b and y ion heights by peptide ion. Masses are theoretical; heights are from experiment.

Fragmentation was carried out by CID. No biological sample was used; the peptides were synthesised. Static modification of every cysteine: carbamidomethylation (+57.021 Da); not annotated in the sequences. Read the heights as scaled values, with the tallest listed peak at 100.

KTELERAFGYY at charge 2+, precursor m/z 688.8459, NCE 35
230.150	2	b_2
345.145	8	y_2
359.193	2	b_3
402.166	2	y_3
472.277	2	b_4
488.267	12	b_8(2+)
516.777	8	b_9(2+)
549.234	3	y_4
598.309	100	b_10(2+)
601.319	4	b_5
620.271	1	y_5
757.420	8	b_6
776.373	17	y_6
828.457	10	b_7
905.415	19	y_7
975.526	14	b_8
1018.499	18	y_8
1032.547	11	b_9
1147.542	29	y_9
1195.611	6	b_10
1248.589	51	y_10

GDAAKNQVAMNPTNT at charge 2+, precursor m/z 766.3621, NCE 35
234.108	2	y_2
315.130	3	b_4
335.156	2	y_3
343.167	1	b_7(2+)
428.220	2	b_9(2+)
432.209	53	y_4
443.225	3	b_5
493.740	1	b_10(2+)
546.252	59	y_5
550.761	2	b_11(2+)
557.268	4	b_6
599.288	2	b_12(2+)
609.301	2	y_11(2+)
644.819	5	y_12(2+)
649.812	8	b_13(2+)
677.292	19	y_6
680.338	7	y_13(2+)
685.326	12	b_7
706.833	56	b_14(2+)
737.851	9	y_14(2+)
748.329	91	y_7
784.395	58	b_8
847.398	11	y_8
855.432	33	b_9
975.456	3	y_9
986.472	100	b_10
1089.499	7	y_10
1100.515	82	b_11
1217.594	4	y_11
1298.616	12	b_13

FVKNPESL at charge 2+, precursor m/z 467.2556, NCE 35
219.134	67	y_2
247.144	33	b_2
344.187	2	y_6(2+)
358.192	6	b_6(2+)
375.239	5	b_3
393.721	8	y_7(2+)
401.708	32	b_7(2+)
445.229	9	y_4
489.282	6	b_4
559.272	7	y_5
687.367	100	y_6
715.377	33	b_6
786.436	4	y_7
802.409	8	b_7

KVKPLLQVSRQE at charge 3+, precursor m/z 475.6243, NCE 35
148.060	2	y_1
228.171	7	b_2
260.130	1	y_4(2+)
276.119	3	y_2
309.664	8	y_5(2+)
340.247	13	b_6(2+)
356.266	7	b_3
373.693	14	y_6(2+)
404.276	13	b_7(2+)
430.235	6	y_7(2+)
432.220	13	y_3
453.318	15	b_4
497.326	2	b_9(2+)
519.252	87	y_4
535.304	21	y_9(2+)
566.402	9	b_5
575.377	6	b_10(2+)
599.351	26	y_10(2+)
618.321	100	y_5
639.406	11	b_11(2+)
648.885	52	y_11(2+)
679.487	16	b_6
746.379	31	y_6
807.545	4	b_7
859.463	2	y_7
1069.600	6	y_9

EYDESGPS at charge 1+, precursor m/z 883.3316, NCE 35
260.124	2	y_3
293.113	2	b_2
347.156	15	y_4
408.140	9	b_3
476.199	10	y_5
537.183	18	b_4
591.226	21	y_6
624.215	44	b_5
681.236	100	b_6
778.289	15	b_7

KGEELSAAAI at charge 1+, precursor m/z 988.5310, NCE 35
444.209	3	b_4
557.293	11	b_5
644.325	9	b_6
715.362	27	b_7
786.399	67	b_8
857.436	100	b_9
860.436	1	y_9